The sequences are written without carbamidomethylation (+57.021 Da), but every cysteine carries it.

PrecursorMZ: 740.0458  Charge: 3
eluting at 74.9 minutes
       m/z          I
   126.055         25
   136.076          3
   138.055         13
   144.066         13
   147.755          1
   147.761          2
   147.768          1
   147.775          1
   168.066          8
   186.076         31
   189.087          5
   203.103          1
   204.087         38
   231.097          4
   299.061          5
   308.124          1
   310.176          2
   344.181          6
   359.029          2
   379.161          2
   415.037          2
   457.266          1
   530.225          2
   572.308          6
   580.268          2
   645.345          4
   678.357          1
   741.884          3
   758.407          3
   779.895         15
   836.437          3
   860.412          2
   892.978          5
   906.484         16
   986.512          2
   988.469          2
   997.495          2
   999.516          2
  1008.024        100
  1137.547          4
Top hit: T(+203.08)ELLPGDRDNLAIQT(+203.08)R - 20% / T(+203.08)ELLPGDRDN(+203.08)LAIQTR - 10%
Observed mass: 2217.116 Da
What each peak is (first sequence):
645.345 → y9^2
779.895 → y12^2
836.437 → y13^2
892.978 → y14^2

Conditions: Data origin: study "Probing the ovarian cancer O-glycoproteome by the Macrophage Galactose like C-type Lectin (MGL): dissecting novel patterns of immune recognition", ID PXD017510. organism=Homo sapiens. Sample details: strain: SKOV-3; material: total cell lysate; genotype: COSMC knockout (SimpleCell); medium: McCoy's 5a with 10% fetal calf serum; health: ovarian cancer; extract: VVA lectin weak affinity chromatography Tn-glycopeptide enrichment. The peptides come from proteins digested with trypsin. Peptides were fragmented with HCD and the spectra were recorded on Orbitrap Fusion.